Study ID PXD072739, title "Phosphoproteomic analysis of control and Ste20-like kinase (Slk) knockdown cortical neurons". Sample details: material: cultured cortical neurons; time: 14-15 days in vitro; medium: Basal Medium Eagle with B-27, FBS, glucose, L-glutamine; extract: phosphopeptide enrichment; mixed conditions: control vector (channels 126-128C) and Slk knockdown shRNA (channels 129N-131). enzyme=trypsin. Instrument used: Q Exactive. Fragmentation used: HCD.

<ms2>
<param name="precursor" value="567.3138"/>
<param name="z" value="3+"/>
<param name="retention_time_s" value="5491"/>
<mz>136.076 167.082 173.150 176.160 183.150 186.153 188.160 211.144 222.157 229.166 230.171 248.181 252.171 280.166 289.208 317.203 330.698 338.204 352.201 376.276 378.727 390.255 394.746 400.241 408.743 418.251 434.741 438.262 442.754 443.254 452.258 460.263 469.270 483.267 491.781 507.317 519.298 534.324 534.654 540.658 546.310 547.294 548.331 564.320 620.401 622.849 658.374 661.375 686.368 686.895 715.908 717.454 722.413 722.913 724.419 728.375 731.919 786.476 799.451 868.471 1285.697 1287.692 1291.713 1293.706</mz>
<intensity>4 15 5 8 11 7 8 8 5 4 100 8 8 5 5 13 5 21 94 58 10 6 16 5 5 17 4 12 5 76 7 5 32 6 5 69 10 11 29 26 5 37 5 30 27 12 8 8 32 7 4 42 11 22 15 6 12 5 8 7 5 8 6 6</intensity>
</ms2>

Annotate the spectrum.
y1: 376.276
y2: 507.317
y3: 620.401
y4: 717.454
b1: 317.203
b2: 418.251
b3: 547.294
b4^2: 352.201
b5^2: 408.743
y5-H3PO4: 786.476
b2-H2O: 400.241
b4-NH3: 686.368
b5-NH3: 799.451
b6-H3PO4^2: 443.254
b7-H3PO4^2: 491.781
a1: 289.208
a2: 390.255
a3: 519.298
p-H3PO4^3: 534.654
int(PL-CO): 183.150
int(PL): 211.144
intact tag: 230.171

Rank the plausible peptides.
[TMT6plex]-STERLS[Phospho]PLMK[TMT6plex] (confidence 99%)

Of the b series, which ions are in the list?
b1, b2, b3, b4 and b5.

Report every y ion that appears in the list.
y1, y2, y3 and y4.

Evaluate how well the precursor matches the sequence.
The calculated value is m/z 567.3121, and the resulting error is +3.0 ppm.